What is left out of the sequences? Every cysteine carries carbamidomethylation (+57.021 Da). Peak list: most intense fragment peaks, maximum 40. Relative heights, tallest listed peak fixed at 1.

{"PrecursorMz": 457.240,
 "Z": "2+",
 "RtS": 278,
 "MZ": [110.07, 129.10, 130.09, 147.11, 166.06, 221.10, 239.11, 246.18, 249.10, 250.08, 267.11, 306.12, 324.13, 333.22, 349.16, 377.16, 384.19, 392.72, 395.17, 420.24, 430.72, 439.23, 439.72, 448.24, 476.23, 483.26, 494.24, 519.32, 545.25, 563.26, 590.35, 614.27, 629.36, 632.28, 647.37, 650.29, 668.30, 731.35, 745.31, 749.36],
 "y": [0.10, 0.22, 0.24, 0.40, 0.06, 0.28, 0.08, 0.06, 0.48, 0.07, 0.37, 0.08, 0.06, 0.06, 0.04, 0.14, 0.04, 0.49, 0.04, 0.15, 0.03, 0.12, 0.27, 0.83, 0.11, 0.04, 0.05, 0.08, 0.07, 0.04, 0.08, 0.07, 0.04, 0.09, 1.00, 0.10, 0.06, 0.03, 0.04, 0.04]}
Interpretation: EHGAVSSVK 99%
Monoisotopic mass: 912.4665 Da
Matched intensity: 82%
Bond coverage: 8 of 8
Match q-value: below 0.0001
Precursor neutral mass: 912.465 Da
Residues whose order the peaks leave open: none
Interpreted peaks: imm(H) = 110.07 | y1-H2O = 129.10 | y1-NH3 = 130.09 | y1 = 147.11 | a2 = 239.11 | y2 = 246.18 | b2-H2O = 249.10 | b2 = 267.11 | b3-H2O = 306.12 | b3 = 324.13 | y3 = 333.22 | b4-H2O = 377.16 | b8²⁺ = 384.19 | y8²⁺ = 392.72 | b4 = 395.17 | y4 = 420.24 | precursor-H2O²⁺ = 448.24 | b5-H2O = 476.23 | b5 = 494.24 | y5 = 519.32 | b6-H2O = 563.26 | y6 = 590.35 | y7-H2O = 629.36 | y7 = 647.37 | b7-H2O = 650.29 | b7 = 668.30 | b8-H2O = 749.36

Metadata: The sample under study is from Scophthalmus maximus. Sample conditions: material: liver lipid droplets; time: 48 hours post-injection; treatment: PBS injection (control). Protein cleavage by trypsin. Recorded with HCD fragmentation (instrument: Q Exactive HF).